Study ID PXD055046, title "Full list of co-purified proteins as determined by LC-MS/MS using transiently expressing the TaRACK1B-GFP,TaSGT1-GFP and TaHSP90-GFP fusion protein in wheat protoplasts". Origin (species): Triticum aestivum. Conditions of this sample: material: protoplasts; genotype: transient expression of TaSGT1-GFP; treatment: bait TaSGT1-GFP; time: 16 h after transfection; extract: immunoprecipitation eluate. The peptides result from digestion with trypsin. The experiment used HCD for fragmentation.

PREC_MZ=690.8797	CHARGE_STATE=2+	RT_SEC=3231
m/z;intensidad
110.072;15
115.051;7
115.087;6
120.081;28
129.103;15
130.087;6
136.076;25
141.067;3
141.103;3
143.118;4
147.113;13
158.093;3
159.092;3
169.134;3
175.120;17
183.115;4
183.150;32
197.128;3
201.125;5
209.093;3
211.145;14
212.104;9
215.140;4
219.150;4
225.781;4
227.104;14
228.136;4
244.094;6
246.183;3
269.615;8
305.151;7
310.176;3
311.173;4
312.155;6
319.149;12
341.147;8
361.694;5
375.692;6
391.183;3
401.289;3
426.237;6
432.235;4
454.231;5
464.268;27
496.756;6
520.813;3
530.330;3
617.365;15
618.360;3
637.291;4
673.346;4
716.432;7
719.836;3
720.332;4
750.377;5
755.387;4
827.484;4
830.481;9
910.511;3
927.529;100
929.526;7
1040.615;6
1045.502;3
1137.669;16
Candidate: GGEPLPNVSELLR (high)
Modified residues: none; Mass error: +2.9 ppm; Matched intensity: 56%; Bonds covered: 10 of 12; Observed mass: 1379.745 Da; Order not fixed by the main ion series: none
Identified fragments: 175.120 (y1), 401.289 (y3), 530.330 (y4), 617.365 (y5), 716.432 (y6), 830.481 (y7), 927.529 (y8), 464.268 (y8^2), 1040.615 (y9), 520.813 (y9^2), 1137.669 (y10), 115.051 (b2), 244.094 (b3), 341.147 (b4), 454.231 (b5), 158.093 (y1-NH3), 910.511 (y8-NH3), 426.237 (a5), 183.150 (internal-PL-CO), 209.093 (internal-EP-H2O), 211.145 (internal-PL), 212.104 (internal-PN), 227.104 (internal-EP), 311.173 (internal-PNV)